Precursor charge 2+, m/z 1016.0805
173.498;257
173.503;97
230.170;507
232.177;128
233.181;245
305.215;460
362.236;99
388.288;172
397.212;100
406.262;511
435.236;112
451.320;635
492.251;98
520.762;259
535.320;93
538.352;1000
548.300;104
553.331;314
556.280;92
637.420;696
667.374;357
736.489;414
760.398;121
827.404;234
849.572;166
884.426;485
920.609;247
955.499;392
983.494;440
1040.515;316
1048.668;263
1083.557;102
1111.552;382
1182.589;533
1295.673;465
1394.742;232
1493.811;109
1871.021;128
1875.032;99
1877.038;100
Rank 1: [+304.2071]-TFNC[+57.0215]GVGAALVVSK[+304.2071] (99%)
PTMs: a TMTpro tag on the N-terminus, carbamidomethylation on C4 and a TMTpro tag on K14; Chemical formula: C78[13C]14H153N19[15N]4O25S; Precursor error: -0.8 ppm; Share of listed intensity explained: 76%; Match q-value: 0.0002; Protein: Trifunctional purine biosynthetic protein adenosine-3 (Gart, A6JLG8); Position in protein: 730-743; Organism: Rattus norvegicus; Order not shown by the fragments: none
Peak identities: 305.215 intact tag; 406.262 b1; 451.320 y1; 535.320 b2-H2O; 538.352 y2; 553.331 b2; 637.420 y3; 667.374 b3; 736.489 y4; 827.404 b4; 849.572 y5; 884.426 b5; 920.609 y6; 955.499 a6; 983.494 b6; 1040.515 b7; 1048.668 y8; 1083.557 a8; 1111.552 b8; 1182.589 b9; 1295.673 b10; 1394.742 b11; 1493.811 b12

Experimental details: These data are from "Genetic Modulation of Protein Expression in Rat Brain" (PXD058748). Material from Rattus norvegicus was analysed. Digestion was done with trypsin. MS instrument: Orbitrap Fusion | fragmentation: HCD.